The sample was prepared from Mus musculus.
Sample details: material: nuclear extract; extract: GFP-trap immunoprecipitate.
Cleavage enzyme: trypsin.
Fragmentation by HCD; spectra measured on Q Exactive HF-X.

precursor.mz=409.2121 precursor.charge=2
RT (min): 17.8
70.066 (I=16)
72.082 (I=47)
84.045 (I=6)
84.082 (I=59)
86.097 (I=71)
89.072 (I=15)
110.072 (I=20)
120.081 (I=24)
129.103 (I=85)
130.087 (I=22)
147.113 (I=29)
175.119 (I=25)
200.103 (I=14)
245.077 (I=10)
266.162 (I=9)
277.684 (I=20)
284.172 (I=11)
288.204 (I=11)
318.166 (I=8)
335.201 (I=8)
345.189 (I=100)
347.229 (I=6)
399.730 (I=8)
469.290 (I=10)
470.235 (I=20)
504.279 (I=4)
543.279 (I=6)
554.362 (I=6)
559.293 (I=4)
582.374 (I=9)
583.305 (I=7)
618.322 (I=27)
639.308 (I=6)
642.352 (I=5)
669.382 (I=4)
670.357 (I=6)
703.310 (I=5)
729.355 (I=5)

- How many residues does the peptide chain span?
  7 residues.

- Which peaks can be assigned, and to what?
  175.119 = y1; 288.204 = y2; 504.279 = y4; 618.322 = y5; 200.103 = b2; 729.355 = y6-NH3; 84.045 = immonium E-H2O; 86.097 = immonium L/I

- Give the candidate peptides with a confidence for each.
  AQNSELR [95%]

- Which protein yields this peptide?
  Kinesin-like protein KIF2C (Kif2c, Q922S8), residues 206 to 212.

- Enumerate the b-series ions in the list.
  b2.